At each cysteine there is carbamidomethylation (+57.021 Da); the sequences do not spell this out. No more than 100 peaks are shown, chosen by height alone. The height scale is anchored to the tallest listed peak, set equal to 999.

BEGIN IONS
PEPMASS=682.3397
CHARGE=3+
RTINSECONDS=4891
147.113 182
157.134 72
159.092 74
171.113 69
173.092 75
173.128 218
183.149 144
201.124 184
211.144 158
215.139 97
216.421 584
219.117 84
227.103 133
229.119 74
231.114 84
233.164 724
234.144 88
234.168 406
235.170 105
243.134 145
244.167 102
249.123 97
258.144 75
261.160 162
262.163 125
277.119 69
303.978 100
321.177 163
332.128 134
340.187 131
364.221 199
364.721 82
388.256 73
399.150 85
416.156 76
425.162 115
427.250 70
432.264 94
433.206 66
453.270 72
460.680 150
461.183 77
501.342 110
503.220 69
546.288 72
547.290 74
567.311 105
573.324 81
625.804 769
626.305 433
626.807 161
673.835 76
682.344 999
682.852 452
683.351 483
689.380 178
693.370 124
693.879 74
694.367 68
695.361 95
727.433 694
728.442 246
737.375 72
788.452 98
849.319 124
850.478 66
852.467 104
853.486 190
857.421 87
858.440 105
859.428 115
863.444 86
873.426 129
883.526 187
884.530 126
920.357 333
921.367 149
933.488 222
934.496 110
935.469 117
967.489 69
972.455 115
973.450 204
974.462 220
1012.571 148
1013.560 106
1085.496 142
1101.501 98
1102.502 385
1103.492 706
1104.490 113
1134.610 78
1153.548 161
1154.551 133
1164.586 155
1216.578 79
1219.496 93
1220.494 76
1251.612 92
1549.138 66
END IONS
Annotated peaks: 147.113 y_1 +K, 388.256 y_3 +LQ, 501.342 y_4 +L, 727.433 y_6 +PE, 364.221 y_6++, 883.526 y_8 +GV, 1012.571 y_9 +E, 849.319 b_7, 425.162 b_7++, 920.357 b_8 +A, 460.680 b_8++, 1219.496 b_11 +LEG, 258.144 y_2-NH3, 416.156 b_7-H2O++, 364.721 y_6++ iso1, 461.183 b_8++ iso1, 728.442 y_6 iso1, 884.530 y_8 iso1, 921.367 b_8 iso1, 1220.494 b_11 iso1
Top candidate: DFHNTSM(ox)ALEGVPELLQK (0.99)
Formula: C89H141N23O30S
Calculated mass: 2043.9935 Da
Precursor mass error: +1.8 ppm
Explained intensity: 19%
Protein's organism: Bos taurus
Precursor neutral mass: 2043.997 Da

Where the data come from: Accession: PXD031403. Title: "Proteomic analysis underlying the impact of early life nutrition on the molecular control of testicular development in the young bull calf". Derived from Bos taurus. The sample: material: testes parenchyma. Digestion was done with trypsin. Run on Q Exactive, fragmented with HCD.